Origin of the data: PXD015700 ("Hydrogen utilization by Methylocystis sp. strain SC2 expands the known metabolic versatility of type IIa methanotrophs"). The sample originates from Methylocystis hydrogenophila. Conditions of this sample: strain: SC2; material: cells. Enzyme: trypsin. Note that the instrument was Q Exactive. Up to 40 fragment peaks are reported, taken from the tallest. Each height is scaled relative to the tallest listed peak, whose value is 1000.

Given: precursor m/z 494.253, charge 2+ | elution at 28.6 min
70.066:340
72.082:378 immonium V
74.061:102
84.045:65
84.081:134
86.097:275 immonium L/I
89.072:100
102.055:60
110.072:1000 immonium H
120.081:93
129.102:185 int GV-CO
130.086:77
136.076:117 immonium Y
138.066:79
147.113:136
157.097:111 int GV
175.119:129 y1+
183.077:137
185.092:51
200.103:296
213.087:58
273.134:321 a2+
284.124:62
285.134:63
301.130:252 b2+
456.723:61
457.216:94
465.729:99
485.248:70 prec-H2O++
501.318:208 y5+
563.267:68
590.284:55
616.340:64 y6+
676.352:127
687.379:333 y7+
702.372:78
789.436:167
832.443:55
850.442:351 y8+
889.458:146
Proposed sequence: HYADLGVGR [99%]
Share of listed intensity explained: 58%
Precursor neutral mass: 986.491 Da